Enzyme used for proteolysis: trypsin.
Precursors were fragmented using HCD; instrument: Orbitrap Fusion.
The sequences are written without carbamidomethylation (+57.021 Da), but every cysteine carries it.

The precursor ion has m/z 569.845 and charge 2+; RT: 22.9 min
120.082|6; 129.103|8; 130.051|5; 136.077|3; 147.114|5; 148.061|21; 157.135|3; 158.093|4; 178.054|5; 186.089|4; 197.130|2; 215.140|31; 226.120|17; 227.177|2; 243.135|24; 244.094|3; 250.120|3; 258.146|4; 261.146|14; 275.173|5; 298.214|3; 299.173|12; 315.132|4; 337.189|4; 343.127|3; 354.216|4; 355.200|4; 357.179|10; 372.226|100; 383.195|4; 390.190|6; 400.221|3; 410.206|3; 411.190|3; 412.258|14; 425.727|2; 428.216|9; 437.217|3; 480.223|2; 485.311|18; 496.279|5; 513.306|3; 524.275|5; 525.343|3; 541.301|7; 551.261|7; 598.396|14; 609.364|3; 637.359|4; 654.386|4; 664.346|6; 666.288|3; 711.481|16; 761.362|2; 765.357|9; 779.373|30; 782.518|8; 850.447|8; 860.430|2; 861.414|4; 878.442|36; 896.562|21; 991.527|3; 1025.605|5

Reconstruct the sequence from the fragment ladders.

The precursor ion (m/z 569.845, charge 2+) has a neutral mass of 1137.675 Da.

y ions read from the C-terminal end; the starting point is water plus a proton (19.018):
y1 147.114: +128.096 = K
y2 275.173: +128.059 = Q
y3 372.226: +97.053 = P
y4 485.311: +113.085 = L/I
y5 598.396: +113.085 = L/I
y6 711.481: +113.085 = L/I
y7 782.518: +71.037 = A
y8 896.562: +114.044 = N
y9 1025.605: +129.043 = E
Remainder from the last y ion to MH+: 113.08 = L/I

Take a proton (1.007) as the start and read the b series from the N-terminus:
b2 243.135: +242.128 = maybe E + L/I, or K + N; order not shown
b3 357.179: +114.044 = N
b4 428.216: +71.037 = A
b5 541.301: +113.085 = L/I
b6 654.386: +113.085 = L/I

The peptide LENALLIPQK is the match, with a theoretical mass of 1137.676 Da. Telling L from I takes more than these masses.

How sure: very strong
Peaks accounted for: y(1)-H2O = 129.103; y(1) = 147.114; NA-CO internal = 158.093; NA internal = 186.089; a(2) = 215.140; PQ internal = 226.120; LL internal = 227.177; b(2) = 243.135; EN internal = 244.094; y(2)-NH3 = 258.146; y(2) = 275.173; ALL internal = 298.214; NAL internal = 299.173; ENA internal = 315.132; y(3)-H2O = 354.216; y(3)-NH3 = 355.200; b(3) = 357.179; y(3) = 372.226; a(4) = 400.221; b(4)-H2O = 410.206; b(4)-NH3 = 411.190; NALL internal = 412.258; b(4) = 428.216; y(4) = 485.311; y(9)++ = 513.306; b(5)-NH3 = 524.275; b(5) = 541.301; y(5) = 598.396; b(6)-NH3 = 637.359; b(6) = 654.386; y(6) = 711.481; y(7) = 782.518; y(8) = 896.562; y(9) = 1025.605